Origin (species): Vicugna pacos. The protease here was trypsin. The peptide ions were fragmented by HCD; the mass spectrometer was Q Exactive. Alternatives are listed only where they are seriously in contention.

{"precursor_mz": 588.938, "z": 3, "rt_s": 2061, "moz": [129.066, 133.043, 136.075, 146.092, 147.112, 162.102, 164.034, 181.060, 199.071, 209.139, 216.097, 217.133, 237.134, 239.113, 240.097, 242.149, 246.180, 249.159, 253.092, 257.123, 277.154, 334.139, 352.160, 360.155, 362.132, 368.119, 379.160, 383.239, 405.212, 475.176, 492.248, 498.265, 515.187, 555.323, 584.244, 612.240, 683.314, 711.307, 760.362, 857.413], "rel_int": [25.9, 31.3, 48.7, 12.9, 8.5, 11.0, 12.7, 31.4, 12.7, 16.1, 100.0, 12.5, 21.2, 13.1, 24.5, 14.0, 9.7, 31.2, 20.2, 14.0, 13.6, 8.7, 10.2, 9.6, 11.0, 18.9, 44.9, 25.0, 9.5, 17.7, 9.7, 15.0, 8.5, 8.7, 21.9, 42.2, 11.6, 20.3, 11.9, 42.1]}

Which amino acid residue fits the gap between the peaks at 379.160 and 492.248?
Observed difference: 113.088. Matching residue: leucine or isoleucine (L/I). Residue mass: 113.084.

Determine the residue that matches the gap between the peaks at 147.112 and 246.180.
For a gap of 99.068, the match is valine (V), with residue mass 99.068.

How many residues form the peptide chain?
14 residues in total.

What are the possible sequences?
- SQYLQQC[+57.0215]PFDDHVK 99%

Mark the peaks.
{"immonium C(cam)": 133.043, "immonium Y": 136.075, "y1": 147.112, "b2-NH3": 199.071, "internal HV-CO": 209.139, "b2": 216.097, "internal HV": 237.134, "internal LQ": 242.149, "y2": 246.180, "internal YL-CO": 249.159, "internal DH": 253.092, "internal QQ": 257.123, "internal YL": 277.154, "internal DHV": 352.160, "internal PFD": 360.155, "b3-NH3": 362.132, "internal DDH": 368.119, "b3": 379.160, "y3": 383.239, "internal QYL": 405.212, "b4": 492.248, "y4": 498.265, "internal FDDH": 515.187, "internal PFDDH": 612.240, "internal PFDDHV": 711.307, "y6": 760.362, "y7": 857.413}

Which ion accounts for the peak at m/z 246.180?
You are looking at y2 at m/z 246.180, which corresponds to the last 2 residues (VK), charge 1+.

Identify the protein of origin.
Albumin (ALB, A0A6I9IHM8), residues 52 to 65.

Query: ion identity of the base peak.
That peak, m/z 216.097, is b2: the first 2 residues (SQ), charge 1+.

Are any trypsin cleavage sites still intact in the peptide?
Zero.